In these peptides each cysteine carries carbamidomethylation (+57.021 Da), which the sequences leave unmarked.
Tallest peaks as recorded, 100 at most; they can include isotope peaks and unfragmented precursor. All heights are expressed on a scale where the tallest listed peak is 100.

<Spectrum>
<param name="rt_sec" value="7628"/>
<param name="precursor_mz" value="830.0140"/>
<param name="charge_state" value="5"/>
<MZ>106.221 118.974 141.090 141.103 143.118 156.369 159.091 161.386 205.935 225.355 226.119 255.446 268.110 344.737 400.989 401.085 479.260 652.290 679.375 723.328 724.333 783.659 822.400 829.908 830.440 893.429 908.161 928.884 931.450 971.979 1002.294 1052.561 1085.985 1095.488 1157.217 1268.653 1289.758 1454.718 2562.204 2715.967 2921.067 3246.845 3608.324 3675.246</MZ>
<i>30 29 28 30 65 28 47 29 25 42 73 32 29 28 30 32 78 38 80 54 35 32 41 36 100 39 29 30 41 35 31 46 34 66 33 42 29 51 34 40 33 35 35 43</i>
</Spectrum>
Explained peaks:
1052.561: y9
1268.653: y11 +TD
1454.718: y12 +W
679.375: b7
159.091: imm(W)
Peptide matches:
1. VTPQPGVPPEEAGAAVAAESSTGTWTTVWTDGLTSLDRYK [60%]

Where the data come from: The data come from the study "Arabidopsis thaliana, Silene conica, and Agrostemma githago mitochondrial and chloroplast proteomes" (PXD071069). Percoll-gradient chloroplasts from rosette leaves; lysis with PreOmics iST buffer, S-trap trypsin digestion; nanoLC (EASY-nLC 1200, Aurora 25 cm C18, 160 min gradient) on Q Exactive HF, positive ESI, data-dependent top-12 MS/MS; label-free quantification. The sample: organism: Arabidopsis thaliana; strain: Col-0; material: purified chloroplasts from rosette leaves; time: about 9 weeks after sowing; medium: potting mix, short day (10 h light); extract: PreOmics iST lysis, S-trap tryptic digest. Enzymatic digestion was performed using trypsin. Fragment spectra were generated by HCD and measured on Q Exactive HF.